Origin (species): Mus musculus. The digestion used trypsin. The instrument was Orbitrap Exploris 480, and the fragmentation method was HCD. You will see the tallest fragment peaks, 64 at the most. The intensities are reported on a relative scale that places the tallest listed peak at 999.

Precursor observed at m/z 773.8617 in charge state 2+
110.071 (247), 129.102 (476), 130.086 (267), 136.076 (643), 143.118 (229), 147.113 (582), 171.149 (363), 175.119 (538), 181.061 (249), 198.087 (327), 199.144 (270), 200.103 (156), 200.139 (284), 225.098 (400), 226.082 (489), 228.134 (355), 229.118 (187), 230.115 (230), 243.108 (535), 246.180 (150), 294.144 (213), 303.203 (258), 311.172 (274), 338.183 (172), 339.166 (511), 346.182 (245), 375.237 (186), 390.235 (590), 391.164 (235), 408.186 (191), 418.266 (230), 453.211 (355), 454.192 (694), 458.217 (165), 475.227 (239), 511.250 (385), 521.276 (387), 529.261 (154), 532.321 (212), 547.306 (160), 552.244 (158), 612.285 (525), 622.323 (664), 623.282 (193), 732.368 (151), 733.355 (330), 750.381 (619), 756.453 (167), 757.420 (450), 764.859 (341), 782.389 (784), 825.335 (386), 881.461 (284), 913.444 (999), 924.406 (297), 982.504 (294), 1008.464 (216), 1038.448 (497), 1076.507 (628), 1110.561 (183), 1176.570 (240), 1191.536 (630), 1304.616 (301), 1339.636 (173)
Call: QNLDYYQTMSGVK - 99%
PTMs: none; Formula: C67H103N17O23S; Precursor error: -2.9 ppm; Explained intensity: 55%; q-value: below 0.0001; Protein match: Prolyl 3-hydroxylase 1 (P3h1, Q3V1T4); Location: 184-196; Organism: Mus musculus; Precursor neutral mass: 1545.709 Da; Residues the ladder does not order: Q1-N2
What each peak is: y1-H2O (129.102); y1-NH3 (130.086); immonium Y (136.076); y1 (147.113); internal-NL-CO (200.139); b2-H2O (225.098); b2-NH3 (226.082); internal-NL (228.134); internal-LD (229.118); internal-QT (230.115); b2 (243.108); y2 (246.180); y3 (303.203); b3-H2O (338.183); b3-NH3 (339.166); y4 (390.235); b4-H2O (453.211); b4-NH3 (454.192); y5 (521.276); y6 (622.323); y7-H2O (732.368); y7-NH3 (733.355); y7 (750.381); precursor-H2O^2 (764.859); y8 (913.444); y9 (1076.507); y10 (1191.536); y11 (1304.616)